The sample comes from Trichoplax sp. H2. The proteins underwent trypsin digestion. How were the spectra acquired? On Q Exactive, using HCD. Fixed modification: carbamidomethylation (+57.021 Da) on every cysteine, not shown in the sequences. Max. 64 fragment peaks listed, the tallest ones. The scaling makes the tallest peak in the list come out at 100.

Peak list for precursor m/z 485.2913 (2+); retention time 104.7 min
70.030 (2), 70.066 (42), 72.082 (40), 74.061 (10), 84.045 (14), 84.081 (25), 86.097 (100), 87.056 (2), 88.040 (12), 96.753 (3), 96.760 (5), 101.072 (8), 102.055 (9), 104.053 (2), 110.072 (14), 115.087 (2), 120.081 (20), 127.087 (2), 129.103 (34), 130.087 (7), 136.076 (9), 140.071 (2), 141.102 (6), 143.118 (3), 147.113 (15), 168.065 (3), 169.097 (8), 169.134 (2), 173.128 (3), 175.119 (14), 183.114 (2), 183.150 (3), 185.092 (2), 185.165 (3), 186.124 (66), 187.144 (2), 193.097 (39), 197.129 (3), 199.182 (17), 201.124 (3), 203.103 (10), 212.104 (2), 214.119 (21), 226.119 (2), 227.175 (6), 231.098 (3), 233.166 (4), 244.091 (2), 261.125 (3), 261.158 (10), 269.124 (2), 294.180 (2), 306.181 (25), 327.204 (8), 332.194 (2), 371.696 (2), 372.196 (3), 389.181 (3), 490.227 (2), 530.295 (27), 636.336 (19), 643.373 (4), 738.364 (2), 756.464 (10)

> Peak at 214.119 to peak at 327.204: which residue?
The gap equals 113.085 and corresponds to leucine or isoleucine (L/I), which has a residue mass of 113.084.

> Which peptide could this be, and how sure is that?
NVLLPTANK
Confidence: confident, 99%

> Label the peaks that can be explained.
ion	m/z
y1	147.11
y2	261.16
y3	332.19
y5	530.30
y6	643.37
y7	756.46
b2	214.12
b3	327.20
y1-H2O	129.10
y1-NH3	130.09
a1	87.06
a2	186.12
int LL-CO	199.18
int LL	227.18
P immonium	70.07
V immonium	72.08
T immonium	74.06
K-NH3 immonium	84.08
L/I immonium	86.10

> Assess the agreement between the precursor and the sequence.
The calculated value is m/z 485.2900, and the resulting error is +2.6 ppm.